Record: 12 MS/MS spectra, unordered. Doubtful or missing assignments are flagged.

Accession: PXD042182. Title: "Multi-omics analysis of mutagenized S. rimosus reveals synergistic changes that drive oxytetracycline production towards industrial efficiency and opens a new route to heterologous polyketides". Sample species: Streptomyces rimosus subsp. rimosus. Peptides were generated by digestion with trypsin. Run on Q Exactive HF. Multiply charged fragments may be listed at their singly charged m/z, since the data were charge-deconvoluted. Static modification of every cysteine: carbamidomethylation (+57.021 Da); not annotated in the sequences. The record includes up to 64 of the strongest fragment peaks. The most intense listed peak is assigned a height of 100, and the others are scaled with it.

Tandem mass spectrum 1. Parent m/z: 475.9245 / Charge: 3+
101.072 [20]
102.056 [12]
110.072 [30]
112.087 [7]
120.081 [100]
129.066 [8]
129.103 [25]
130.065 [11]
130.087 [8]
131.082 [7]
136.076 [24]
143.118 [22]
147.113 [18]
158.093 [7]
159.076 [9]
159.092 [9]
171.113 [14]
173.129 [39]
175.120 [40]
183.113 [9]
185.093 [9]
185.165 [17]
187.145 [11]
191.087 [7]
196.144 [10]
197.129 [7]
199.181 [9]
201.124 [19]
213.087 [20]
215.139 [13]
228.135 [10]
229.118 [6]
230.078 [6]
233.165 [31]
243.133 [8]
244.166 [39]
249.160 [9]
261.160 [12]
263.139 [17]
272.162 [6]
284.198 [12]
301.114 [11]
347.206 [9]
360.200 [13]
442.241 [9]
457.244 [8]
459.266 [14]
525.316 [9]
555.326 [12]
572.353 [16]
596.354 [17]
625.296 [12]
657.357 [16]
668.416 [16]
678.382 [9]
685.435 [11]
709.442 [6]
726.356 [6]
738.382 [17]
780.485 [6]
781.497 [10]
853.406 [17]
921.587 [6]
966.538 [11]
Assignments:
244.17  y2
129.10  y1-H2O
101.07  a2
147.11  y1
657.36  y6
102.06  imm. E
228.14  b3
130.09  y1-NH3
129.07  b2
272.16  y5++
Top candidate: GAVLEEAVNDALPK
Confidence in the match: very likely
Protein match: Trigger factor (tig, A0ABY3ZBJ6)

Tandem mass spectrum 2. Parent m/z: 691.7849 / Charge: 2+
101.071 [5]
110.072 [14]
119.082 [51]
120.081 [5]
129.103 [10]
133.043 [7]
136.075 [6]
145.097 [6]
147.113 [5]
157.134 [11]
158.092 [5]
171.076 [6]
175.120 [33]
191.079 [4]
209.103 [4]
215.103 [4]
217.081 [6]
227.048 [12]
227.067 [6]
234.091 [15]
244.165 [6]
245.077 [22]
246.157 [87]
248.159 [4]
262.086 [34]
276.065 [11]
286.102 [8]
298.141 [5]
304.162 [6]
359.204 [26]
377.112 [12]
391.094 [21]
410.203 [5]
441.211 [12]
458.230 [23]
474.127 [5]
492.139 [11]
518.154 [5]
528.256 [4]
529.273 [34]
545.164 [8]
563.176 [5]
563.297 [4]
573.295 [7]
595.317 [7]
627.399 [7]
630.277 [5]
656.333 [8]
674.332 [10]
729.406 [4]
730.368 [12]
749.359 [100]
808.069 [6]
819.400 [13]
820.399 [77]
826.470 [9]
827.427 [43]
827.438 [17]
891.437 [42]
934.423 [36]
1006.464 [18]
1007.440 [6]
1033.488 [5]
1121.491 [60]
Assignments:
749.36  y7
246.16  y2
820.40  y8
1121.49  y11
891.44  y9
262.09  b2
529.27  y5
175.12  y1
458.23  y4
391.09  int(CDD)
1006.46  y10
234.09  a2
441.21  y4-NH3
377.11  b3
276.07  int(CD)
492.14  b4
674.33  y6-H2O
545.16  b5-H2O
133.04  imm. C(cam)
136.08  imm. Y
158.09  y1-NH3
474.13  b4-H2O
563.18  b5
Top candidate: TCDDAAGYAPDAR
Confidence in the match: near certain
Protein match: D-aminopeptidase (dppA1, A0ABY3YVA2)

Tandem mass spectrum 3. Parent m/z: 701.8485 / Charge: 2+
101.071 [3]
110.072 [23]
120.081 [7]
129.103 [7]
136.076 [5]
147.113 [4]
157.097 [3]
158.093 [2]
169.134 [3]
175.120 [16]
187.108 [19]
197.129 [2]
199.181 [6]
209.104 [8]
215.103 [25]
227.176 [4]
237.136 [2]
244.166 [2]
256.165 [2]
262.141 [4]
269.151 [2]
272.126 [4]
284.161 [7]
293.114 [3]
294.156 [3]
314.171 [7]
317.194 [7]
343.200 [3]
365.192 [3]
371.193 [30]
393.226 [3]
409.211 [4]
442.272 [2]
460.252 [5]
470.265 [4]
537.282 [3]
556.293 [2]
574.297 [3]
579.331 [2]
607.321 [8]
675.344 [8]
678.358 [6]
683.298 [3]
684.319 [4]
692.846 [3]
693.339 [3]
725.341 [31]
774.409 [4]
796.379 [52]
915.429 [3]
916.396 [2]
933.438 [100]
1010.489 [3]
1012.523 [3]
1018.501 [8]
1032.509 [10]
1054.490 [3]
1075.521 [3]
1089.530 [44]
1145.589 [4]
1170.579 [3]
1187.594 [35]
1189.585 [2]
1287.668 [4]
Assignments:
933.44  y9
796.38  y8
1089.53  y11
725.34  y7
371.19  b4
215.10  b2
110.07  imm. H
187.11  a2
175.12  y1
1032.51  y10
607.32  b6
209.10  int(HA)
129.10  int(VG-CO)
314.17  b3
120.08  imm. F
678.36  b7
1287.67  y13
470.27  b5
343.20  a4
692.85  precursor-H2O++
393.23  y3
693.34  precursor-NH3++
157.10  int(VG)
365.19  int(GVHA)
294.16  int(GVH)
537.28  y5
915.43  y9-H2O
1170.58  y12-H2O
237.14  int(VH)
579.33  a6
158.09  y1-NH3
256.17  int(VVG)
Top candidate: DVVGVHAMGSGFAR
Confidence in the match: near certain
Protein match: Alkaline shock protein 23 (SRIMR7_31900, A0ABY3Z9P9)

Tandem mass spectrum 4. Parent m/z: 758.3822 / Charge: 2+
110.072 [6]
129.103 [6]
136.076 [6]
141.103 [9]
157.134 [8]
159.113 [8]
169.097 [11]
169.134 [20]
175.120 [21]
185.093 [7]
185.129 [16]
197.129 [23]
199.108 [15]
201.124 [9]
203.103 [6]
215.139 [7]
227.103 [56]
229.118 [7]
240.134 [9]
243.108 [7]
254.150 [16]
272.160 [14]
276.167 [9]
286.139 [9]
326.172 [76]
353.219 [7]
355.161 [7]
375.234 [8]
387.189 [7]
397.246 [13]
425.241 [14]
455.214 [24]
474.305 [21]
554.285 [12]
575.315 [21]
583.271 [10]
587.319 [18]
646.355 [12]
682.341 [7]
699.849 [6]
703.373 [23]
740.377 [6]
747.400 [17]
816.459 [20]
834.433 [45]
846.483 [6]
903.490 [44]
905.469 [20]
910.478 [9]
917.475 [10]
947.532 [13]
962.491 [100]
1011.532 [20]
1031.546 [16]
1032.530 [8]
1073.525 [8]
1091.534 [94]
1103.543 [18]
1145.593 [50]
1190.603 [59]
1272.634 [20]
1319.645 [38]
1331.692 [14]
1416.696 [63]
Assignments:
962.49  y10
1091.53  y11
326.17  b3
1416.70  y14
1190.60  y12
227.10  int(PE)
834.43  y8
1319.65  y13
455.21  int(PEVE)
197.13  b2
474.31  y4
175.12  y1
905.47  y9
169.13  a2
747.40  y7
199.11  int(PE-CO)
425.24  b4
397.25  a4
646.36  y6
554.29  b5
583.27  int(PEVEGA)
201.12  int(LS)
286.14  int(VEG)
375.23  y3
1073.53  y11-H2O
229.12  int(EV)
682.34  b7
699.85  y14-H2O++
Top candidate: VPEVEGASTGDVLSR
Confidence in the match: very likely
Protein match: Multidrug resistance ABC transporter ATP-binding/permease protein BmrA (bmrA2, A0ABY3Z1Y5)

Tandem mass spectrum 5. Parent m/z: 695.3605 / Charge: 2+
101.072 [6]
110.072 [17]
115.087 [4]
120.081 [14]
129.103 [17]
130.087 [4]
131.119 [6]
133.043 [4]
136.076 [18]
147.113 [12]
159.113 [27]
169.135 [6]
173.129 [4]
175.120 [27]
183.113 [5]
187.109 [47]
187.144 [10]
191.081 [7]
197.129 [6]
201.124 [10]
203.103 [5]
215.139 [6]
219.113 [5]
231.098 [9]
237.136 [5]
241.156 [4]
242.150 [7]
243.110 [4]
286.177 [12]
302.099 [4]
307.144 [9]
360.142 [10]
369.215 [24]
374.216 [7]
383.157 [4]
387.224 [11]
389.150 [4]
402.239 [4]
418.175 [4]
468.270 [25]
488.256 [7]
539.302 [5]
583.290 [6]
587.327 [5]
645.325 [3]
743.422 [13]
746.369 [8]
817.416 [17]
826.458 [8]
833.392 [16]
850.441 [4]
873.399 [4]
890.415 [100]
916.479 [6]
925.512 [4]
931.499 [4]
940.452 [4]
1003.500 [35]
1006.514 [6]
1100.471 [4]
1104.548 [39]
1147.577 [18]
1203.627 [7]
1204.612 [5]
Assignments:
890.42  y8
187.11  b2
1104.55  y10
1003.50  y9
159.11  a2
175.12  y1
468.27  y4
369.22  b4-H2O
136.08  imm. Y
110.07  imm. H
833.39  y7
286.18  b3
387.22  b4
201.12  int(VT)
187.14  int(TI-CO)
1203.63  y11
215.14  int(TI)
197.13  int(TI-H2O)
183.11  int(VT-H2O)
237.14  int(VH)
173.13  int(VT-CO)
Top candidate: SVVTIGSYDGVHR
Confidence in the match: near certain
Protein match: Riboflavin biosynthesis protein (ribF, A0ABY3YY44)

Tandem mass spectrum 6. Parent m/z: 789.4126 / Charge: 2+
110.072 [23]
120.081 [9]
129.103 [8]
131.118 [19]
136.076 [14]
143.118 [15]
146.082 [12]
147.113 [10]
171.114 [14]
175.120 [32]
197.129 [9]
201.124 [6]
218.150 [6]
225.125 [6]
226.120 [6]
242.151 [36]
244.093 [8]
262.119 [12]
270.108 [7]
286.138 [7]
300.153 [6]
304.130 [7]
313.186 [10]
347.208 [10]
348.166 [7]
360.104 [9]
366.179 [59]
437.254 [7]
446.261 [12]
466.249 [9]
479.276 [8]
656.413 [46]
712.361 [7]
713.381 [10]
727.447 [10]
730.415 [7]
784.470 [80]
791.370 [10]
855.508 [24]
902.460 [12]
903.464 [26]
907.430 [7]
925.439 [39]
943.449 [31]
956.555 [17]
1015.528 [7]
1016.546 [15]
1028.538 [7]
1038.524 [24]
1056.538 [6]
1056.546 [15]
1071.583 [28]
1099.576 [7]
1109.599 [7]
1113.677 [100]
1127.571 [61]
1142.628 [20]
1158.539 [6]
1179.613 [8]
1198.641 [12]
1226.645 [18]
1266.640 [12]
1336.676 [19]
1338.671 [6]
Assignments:
242.15  b2
1336.68  y13
136.08  imm. Y
902.46  y9
446.26  y4
147.11  y1
313.19  b3
713.38  y7-NH3
129.10  y1-H2O
1015.53  y10
730.42  y7
225.13  b2-NH3
201.12  y2-NH3
218.15  y2
Top candidate: LQASYIGDQGVDLAK
Confidence in the match: very likely
Protein match: ATP-dependent zinc metalloprotease FtsH (ftsH1, A0ABY3Z1S7)

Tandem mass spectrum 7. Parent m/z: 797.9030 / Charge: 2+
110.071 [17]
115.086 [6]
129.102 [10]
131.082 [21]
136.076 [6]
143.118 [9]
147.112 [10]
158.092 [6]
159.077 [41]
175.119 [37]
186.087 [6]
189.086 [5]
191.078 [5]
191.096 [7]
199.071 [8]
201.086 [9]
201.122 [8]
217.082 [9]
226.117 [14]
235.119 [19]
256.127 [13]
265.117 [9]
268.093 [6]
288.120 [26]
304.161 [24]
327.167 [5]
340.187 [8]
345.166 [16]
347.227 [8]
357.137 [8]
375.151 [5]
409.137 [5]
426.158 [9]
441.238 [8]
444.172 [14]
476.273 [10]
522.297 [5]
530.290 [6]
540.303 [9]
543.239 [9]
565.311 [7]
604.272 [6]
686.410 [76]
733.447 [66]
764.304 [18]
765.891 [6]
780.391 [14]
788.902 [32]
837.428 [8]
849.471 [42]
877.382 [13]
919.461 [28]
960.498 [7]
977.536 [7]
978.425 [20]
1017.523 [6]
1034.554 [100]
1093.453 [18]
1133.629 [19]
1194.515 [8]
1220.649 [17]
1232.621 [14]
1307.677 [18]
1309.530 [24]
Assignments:
175.12  y1
788.90  precursor-H2O++
919.46  y9
235.12  b2
110.07  imm. H
345.17  b3-H2O
1232.62  y12
565.31  y5
158.09  y1-NH3
Top candidate: HPQAELPAADAFTAR
Confidence in the match: very likely
Protein match: Erythronolide synthase, modules 1 and 2 (eryA4, A0ABY3YT70)

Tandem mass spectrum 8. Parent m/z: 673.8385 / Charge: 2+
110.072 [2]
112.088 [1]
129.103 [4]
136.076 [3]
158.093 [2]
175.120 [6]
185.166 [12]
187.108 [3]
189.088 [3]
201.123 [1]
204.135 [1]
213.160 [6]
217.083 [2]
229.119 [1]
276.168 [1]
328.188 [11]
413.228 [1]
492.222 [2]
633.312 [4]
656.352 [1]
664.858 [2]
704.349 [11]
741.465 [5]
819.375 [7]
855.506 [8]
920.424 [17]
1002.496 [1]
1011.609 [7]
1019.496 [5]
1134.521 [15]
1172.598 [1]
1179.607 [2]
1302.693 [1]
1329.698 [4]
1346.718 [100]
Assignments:
920.42  y8
1134.52  y10
185.17  a2
328.19  b3
704.35  y6
819.38  y7
175.12  y1
213.16  b2
1019.50  y9
633.31  y5
136.08  imm. Y
189.09  int(TD-CO)
217.08  int(TD)
110.07  imm. H
158.09  y1-NH3
229.12  int(LD)
413.23  y3
201.12  int(VT)
112.09  imm. R-NH3
276.17  y2
Top candidate: VLDVTDAGYHTR
Confidence in the match: near certain
Protein match: CDP-glycerol:poly(Glycerophosphate) glycerophosphotransferase (tagF1, A0ABY3Z5T2)

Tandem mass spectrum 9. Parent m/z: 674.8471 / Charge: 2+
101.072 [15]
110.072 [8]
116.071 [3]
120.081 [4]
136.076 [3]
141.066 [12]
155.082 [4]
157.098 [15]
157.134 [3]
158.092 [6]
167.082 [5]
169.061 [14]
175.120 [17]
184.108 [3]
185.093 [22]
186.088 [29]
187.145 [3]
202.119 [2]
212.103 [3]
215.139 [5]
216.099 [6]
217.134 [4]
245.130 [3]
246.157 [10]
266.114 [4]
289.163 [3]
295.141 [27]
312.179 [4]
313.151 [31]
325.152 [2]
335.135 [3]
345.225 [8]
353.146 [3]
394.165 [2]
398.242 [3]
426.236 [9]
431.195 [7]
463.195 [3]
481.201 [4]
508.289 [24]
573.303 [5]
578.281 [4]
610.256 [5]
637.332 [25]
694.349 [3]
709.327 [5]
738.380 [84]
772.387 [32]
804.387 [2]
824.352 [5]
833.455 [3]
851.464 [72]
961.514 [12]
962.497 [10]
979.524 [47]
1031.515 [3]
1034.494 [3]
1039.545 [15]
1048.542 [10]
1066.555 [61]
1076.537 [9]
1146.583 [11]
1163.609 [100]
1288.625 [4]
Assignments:
1163.61  y10
738.38  y6
851.46  y7
1066.56  y9
979.52  y8
313.15  int(PSQ)
186.09  b2
295.14  int(PSQ-H2O)
637.33  y5
508.29  y4
185.09  int(PS)
175.12  y1
101.07  imm. Q
157.10  int(PS-CO)
169.06  b2-NH3
961.51  y8-H2O
1146.58  y10-NH3
962.50  y8-NH3
1048.54  y9-H2O
246.16  y2
426.24  y7++
345.23  y3
216.10  int(SQ)
158.09  a2
215.14  int(LT)
167.08  int(PS-H2O)
573.30  y10-H2O++
266.11  b3-NH3
481.20  b5-NH3
136.08  imm. Y
212.10  int(NP)
184.11  int(NP-CO)
833.46  y7-H2O
187.15  int(LT-CO)
353.15  b4-NH3
694.35  b7-H2O
394.17  int(TEY)
Top candidate: ANPSQLTEYVAR
Confidence in the match: near certain
Protein match: Uncharacterized protein (SRIMR7_00095, A0ABY3YRR4)

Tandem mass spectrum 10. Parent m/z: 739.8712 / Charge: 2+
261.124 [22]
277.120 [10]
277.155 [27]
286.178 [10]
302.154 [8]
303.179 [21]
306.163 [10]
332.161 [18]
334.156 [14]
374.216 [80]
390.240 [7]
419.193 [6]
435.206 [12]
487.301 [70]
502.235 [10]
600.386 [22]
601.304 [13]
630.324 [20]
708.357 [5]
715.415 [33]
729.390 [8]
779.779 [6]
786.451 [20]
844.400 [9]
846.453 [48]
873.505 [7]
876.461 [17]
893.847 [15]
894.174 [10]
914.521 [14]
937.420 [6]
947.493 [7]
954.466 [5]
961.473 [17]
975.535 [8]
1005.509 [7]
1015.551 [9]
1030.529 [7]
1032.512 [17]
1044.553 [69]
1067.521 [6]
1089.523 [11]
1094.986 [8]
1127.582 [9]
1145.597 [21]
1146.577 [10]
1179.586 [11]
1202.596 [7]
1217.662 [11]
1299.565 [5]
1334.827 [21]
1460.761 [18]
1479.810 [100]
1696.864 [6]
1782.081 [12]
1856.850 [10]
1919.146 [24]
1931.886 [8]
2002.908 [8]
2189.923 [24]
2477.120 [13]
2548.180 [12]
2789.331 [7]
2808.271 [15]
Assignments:
1044.55  y10
1145.60  y11
630.32  y6
876.46  y8
334.16  b2
435.21  b3
306.16  a2
1127.58  y11-H2O
729.39  y7
947.49  y9
Top candidate: WFTPAFVGTPEAR
Confidence in the match: very likely
Protein match: 3-oxoadipate enol-lactonase 2 (catD2, A0ABY3YVQ4)

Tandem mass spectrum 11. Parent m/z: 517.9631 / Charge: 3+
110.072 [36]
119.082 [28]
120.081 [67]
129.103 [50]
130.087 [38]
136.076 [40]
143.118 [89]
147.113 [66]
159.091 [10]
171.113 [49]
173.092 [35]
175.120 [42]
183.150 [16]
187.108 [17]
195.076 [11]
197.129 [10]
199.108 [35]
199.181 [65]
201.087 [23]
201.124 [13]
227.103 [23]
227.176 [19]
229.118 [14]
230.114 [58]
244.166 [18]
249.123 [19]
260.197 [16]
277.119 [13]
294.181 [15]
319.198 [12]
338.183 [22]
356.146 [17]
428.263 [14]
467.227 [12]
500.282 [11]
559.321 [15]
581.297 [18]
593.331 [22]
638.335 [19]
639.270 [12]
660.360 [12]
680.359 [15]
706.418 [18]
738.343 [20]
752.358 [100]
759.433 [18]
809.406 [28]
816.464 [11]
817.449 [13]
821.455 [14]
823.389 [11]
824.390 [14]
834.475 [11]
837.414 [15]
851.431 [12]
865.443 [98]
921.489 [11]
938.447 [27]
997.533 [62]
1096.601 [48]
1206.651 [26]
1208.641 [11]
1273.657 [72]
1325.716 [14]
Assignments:
147.11  y1
199.18  a2
997.53  y9
129.10  y1-H2O
1096.60  y10
130.09  y1-NH3
110.07  imm. H
1206.65  y11-H2O
638.34  b12-NH3++
227.18  b2
260.20  y2
1325.72  y12
Top candidate: ILTQVSGDHLEVIK
Confidence in the match: very likely
Protein match: Putrescine aminotransferase (patA1, A0ABY3YVX3)

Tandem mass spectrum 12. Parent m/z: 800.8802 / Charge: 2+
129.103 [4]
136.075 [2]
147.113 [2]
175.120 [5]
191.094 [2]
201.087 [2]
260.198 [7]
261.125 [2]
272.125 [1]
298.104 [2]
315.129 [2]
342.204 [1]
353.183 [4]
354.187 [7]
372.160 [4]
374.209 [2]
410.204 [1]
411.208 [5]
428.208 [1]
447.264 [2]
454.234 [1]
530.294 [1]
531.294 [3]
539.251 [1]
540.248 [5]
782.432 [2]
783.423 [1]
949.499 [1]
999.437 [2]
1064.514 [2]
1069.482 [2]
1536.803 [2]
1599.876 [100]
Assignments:
372.16  b3-H2O
129.10  y1-H2O
999.44  y9
147.11  y1
136.08  imm. Y
454.23  y4
Top candidate: EIM(ox)LVSENNTSYGK
Confidence in the match: toss-up